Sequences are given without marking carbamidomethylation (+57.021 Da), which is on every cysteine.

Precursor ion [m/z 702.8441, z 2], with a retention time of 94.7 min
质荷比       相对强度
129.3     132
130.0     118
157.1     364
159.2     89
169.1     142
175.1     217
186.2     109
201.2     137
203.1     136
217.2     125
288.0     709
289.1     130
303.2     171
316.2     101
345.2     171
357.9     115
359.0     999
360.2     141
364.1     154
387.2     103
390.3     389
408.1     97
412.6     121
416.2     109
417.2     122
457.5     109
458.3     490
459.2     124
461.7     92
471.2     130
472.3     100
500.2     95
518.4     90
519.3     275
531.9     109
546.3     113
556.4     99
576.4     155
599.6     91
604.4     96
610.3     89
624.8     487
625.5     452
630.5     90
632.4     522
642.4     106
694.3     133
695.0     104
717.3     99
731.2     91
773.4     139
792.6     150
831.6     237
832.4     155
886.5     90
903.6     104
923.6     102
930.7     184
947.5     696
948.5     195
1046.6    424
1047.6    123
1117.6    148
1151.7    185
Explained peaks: y1 (175.1); y3 (303.2); y4 (390.3); y5 (519.3); y6 (632.4); y8 (832.4); y9 (947.5); y10 (1046.6); y11 (1117.6); y12++ (624.8); b1 (157.1); b2 (288.0); b3 (359.0); b4 (458.3); b7 (773.4); b8 (886.5); b3 13C (360.2); b4 13C (459.2); y9 13C (948.5); y10 13C (1047.6)
Suggested sequence: (+43.01)-LMAVDEAIESGAR
ID confidence: highly likely
Alternative assignments: none
Elemental formula: C57H97N17O22S | Calculated monoisotopic mass: 1403.6715 Da | Mass error: +1.5 ppm | Backbone bonds with an ion: 10 of 12 | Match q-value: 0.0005 | Species: Methylorubrum extorquens | Order not fixed by the main ion series: E6-A7, G11-A12

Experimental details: Material from Methylorubrum extorquens PA1 was analysed. Sample conditions: strain: PA1; material: bacterial cells. Digested with trypsin. Spectra were acquired by HCD fragmentation; the instrument was Orbitrap Fusion. The fragment scans are low resolution (about ±0.5 m/z).